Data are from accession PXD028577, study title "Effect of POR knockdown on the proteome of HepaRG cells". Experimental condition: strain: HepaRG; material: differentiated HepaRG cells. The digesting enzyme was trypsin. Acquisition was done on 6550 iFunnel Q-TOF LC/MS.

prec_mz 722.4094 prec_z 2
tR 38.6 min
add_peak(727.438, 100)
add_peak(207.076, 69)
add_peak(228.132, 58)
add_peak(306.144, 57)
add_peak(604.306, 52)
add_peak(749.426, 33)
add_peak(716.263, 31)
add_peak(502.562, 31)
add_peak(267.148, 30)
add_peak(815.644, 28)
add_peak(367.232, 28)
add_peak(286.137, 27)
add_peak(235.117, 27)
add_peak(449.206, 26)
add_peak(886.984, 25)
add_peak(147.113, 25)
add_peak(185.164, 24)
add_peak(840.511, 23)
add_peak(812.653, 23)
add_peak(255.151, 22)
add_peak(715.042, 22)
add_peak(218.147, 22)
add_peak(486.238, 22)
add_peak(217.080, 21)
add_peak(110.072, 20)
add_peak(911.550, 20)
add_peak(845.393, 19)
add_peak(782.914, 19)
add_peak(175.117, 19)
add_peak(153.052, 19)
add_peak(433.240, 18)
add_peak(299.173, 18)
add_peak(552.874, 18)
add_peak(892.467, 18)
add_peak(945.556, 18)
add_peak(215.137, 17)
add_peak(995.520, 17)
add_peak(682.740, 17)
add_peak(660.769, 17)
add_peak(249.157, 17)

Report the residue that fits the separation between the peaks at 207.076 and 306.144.
Here the gap is 99.068, a match for valine (V) with its residue mass of 99.068.

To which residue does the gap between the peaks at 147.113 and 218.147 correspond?
Observed 71.034, residue mass 71.037, matched to alanine (A).

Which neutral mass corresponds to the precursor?
M = (m/z − 1.00728) × 2 = 1442.804 Da.

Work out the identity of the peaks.
147.113 -> y1, 207.076 -> b1, 218.147 -> y2, 299.173 -> int. INA, 306.144 -> b2, 604.306 -> b5, 727.438 -> y7, 840.511 -> y8, 911.550 -> y9, 995.520 -> b9-NH3

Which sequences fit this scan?
(carb)-YVINAIPPTLTAK
Certainty: 90%
Runners-up: none close